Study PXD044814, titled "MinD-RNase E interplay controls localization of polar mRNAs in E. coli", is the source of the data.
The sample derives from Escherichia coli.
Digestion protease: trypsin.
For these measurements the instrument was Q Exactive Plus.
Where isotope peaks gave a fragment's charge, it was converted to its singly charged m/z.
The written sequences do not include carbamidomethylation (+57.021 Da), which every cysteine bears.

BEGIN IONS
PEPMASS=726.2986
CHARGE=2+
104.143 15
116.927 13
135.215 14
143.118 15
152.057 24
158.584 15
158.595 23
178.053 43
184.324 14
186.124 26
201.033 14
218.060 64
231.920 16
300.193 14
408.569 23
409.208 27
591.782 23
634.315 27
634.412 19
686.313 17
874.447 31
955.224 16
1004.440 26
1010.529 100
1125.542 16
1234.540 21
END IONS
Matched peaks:
409.208 y3
686.313 y5
1004.440 y8
1234.540 y10
218.060 b2
Best match: GCETNGFNYFDK
Estimated confidence: 0.90
Could also be: none in contention
Modified residues: only the fixed ones
Elemental formula: C63H86N16O22S
Calculated monoisotopic mass: 1450.5823 Da
Intensity explained: 24%
Cleavages seen: 4 of 11
From protein: Bifunctional polyhydroxybutyrate synthase / ABC transporter periplasmic binding protein (ydcS, P76108)
Location: 339-350
Taxon: Escherichia coli